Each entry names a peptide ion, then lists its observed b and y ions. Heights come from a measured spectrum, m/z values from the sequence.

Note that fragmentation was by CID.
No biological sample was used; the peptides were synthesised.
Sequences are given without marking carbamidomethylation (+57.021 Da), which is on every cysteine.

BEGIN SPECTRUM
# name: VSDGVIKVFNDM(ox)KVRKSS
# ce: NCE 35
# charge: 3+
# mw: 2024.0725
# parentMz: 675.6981
  Ion m/z INTENSITY       Ion
  193.082         1        y2
  239.143         1     y4^2+
  288.677         1     y5^2+
  302.135         3        b3
  321.177         3        y3
  350.205         3     b7^2+
  352.724         5     y6^2+
  359.156        11        b4
  399.740         1     b8^2+
  426.242        30     y7^2+
  458.225        10        b5
  473.274         2     b9^2+
  477.278        11        y4
  483.755         8     y8^2+
  530.295         2    b10^2+
  540.777         9     y9^2+
  571.309        13        b6
  576.346        25        y5
  587.809         9    b11^2+
  661.326         6    b12^2+
  663.845        58    y11^2+
  699.404         4        b7
  704.441         6        y6
  725.374         3    b13^2+
  727.893        52    y12^2+
  784.435        97    y13^2+
  798.472         8        b8
  833.969         9    y14^2+
  851.477         9        y7
  852.959         7    b15^2+
  862.480        48    y15^2+
  917.006        10    b16^2+
  919.993       100    y16^2+
  945.540         4        b9
  960.522         9    b17^2+
  963.509        77    y17^2+
  966.504         3        y8
 1059.583         5       b10
 1080.547         1        y9
 1174.610        17       b11
 1227.615         4       y10
 1321.646         1       b12
 1326.683         1       y11
 1454.778         1       y12
END SPECTRUM

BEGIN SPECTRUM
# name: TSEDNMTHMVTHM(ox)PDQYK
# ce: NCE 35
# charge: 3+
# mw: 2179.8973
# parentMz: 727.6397
  Ion m/z INTENSITY       Ion
  277.134         1     y4^2+
  310.176         4        y2
  318.130         3        b3
  325.661         4     y5^2+
  399.179         3     y6^2+
  433.157         6        b4
  438.235        13        y3
  467.708        24     y7^2+
  518.232        13     y8^2+
  524.197         1     b9^2+
  547.199         3        b5
  553.262         6        y4
  567.766        15     y9^2+
  573.731         3    b10^2+
  624.255         6    b11^2+
  633.286        21    y10^2+
  650.314        56        y5
  678.240        14        b6
  752.340        22    y12^2+
  766.302        29    b13^2+
  779.288         4        b7
  797.350        20        y6
  814.829         2    b14^2+
  817.860        17    y13^2+
  872.342        26    b15^2+
  874.881        30    y14^2+
  916.346         6        b8
  934.409         9        y7
  936.371        15    b16^2+
  996.916       100    y16^2+
 1017.903        13    b17^2+
 1035.456        12        y8
 1040.432        16    y17^2+
 1047.387         5        b9
 1134.525         5        y9
 1146.455         7       b10
 1247.503         9       b11
 1265.565         1       y10
 1384.562         1       b12
 1402.624         1       y11
 1503.672         1       y12
END SPECTRUM

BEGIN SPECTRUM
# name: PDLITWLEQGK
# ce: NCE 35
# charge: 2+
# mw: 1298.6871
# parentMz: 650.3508
  Ion m/z INTENSITY       Ion
  204.134         2        y2
  213.087        16        b2
  326.171        34        b3
  332.193         6        y3
  431.227         1     y7^2+
  439.255        20        b4
  461.235        18        y4
  487.769         1     y8^2+
  540.303        11        b5
  544.311         1     y9^2+
  574.320        22        y5
  601.824         1    y10^2+
  726.382        10        b6
  760.399        37        y6
  839.466         9        b7
  861.446       100        y7
  968.509         6        b8
  974.531        25        y8
 1087.615        16        y9
 1096.567         5        b9
 1153.589         2       b10
 1202.642         4       y10
END SPECTRUM

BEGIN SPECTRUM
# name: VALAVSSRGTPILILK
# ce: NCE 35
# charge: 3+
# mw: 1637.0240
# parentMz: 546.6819
  Ion m/z INTENSITY       Ion
  171.113         5        b2
  187.144         1     y3^2+
  260.197         2        y2
  284.197         5        b3
  300.228         1     y5^2+
  348.755         5     y6^2+
  355.234         6        b4
  373.281         2        y3
  392.737         1     b8^2+
  399.278         2     y7^2+
  421.248         3     b9^2+
  454.302         9        b5
  471.772        19    b10^2+
  486.365        11        y4
  520.298         5    b11^2+
  541.334         1        b6
  549.356         1    y10^2+
  592.872        32    y11^2+
  599.449         1        y5
  628.366         2        b7
  633.382         5    b13^2+
  642.406        32    y12^2+
  677.924        36    y13^2+
  689.924         4    b14^2+
  696.502        15        y6
  734.466       100    y14^2+
  746.466         3    b15^2+
  769.985        18    y15^2+
  784.468         1        b8
  797.549         1        y7
  841.489         1        b9
  854.571         2        y8
  942.537         2       b10
 1010.672         1        y9
 1039.589         1       b11
 1152.674         1       b12
 1265.758         1       b13
END SPECTRUM

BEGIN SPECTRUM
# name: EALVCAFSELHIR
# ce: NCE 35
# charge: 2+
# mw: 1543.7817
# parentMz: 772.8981
  Ion m/z INTENSITY       Ion
  288.203         7        y2
  314.171         8        b3
  413.239         4        b4
  425.262        23        y3
  451.248         1     y7^2+
  486.767         1     y8^2+
  538.346        25        y4
  566.782        17     y9^2+
  573.270         6        b5
  616.316        31    y10^2+
  629.300         1    b11^2+
  644.307         7        b6
  667.389        16        y5
  672.858        24    y11^2+
  708.377         9    y12^2+
  754.421        58        y6
  791.376         4        b7
  878.408         3        b8
  901.489        44        y7
  972.526        40        y8
 1007.450         5        b9
 1120.534         7       b10
 1132.557       100        y9
 1231.625        16       y10
 1257.593        15       b11
 1344.709         1       y11
 1370.677        11       b12
END SPECTRUM

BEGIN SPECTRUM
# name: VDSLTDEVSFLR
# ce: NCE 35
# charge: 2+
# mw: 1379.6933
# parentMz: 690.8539
  Ion m/z INTENSITY       Ion
  215.103         5        b2
  288.203        12        y2
  302.135        10        b3
  375.711         1     y6^2+
  415.219         7        b4
  433.224         1     y7^2+
  435.271        34        y3
  483.748         2     y8^2+
  516.266         9        b5
  522.303        88        y4
  540.290         3     y9^2+
  583.806        20    y10^2+
  621.372        33        y5
  631.293        10        b6
  641.320         2    y11^2+
  750.414        21        y6
  760.336        16        b7
  859.404        38        b8
  865.441        55        y7
  946.436        12        b9
  966.489       100        y8
 1079.573        11        y9
 1093.505         7       b10
 1166.605        24       y10
 1206.589         9       b11
 1281.632         3       y11
END SPECTRUM